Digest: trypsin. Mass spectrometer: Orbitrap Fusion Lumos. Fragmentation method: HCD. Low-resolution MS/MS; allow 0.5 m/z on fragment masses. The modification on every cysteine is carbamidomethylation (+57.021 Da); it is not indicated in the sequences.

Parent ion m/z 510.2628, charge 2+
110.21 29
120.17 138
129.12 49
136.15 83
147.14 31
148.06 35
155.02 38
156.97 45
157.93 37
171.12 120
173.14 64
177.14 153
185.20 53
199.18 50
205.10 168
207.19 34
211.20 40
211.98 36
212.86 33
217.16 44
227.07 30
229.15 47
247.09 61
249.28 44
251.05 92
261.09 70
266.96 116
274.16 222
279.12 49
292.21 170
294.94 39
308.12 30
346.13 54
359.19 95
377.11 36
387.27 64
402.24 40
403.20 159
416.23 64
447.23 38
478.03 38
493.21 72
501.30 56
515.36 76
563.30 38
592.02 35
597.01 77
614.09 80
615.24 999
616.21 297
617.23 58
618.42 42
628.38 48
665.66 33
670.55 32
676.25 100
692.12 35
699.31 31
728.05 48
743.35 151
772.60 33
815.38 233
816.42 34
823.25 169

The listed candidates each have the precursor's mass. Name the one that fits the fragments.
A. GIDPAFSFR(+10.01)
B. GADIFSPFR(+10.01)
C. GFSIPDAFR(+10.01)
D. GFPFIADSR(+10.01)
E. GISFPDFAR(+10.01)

Best fit: C
Ion types: b and y; matched: 2 for A, 2 for B, 9 for C, 6 for D and 6 for E.

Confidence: 99%
Fragment ions:
120.17: imm F
177.14: a2
185.20: y1
205.10: b2
274.16: b3-H2O
292.21: b3
387.27: b4-H2O
403.20: y3
615.24: y5
616.21: y5 isotope
815.38: y7
816.42: y7 isotope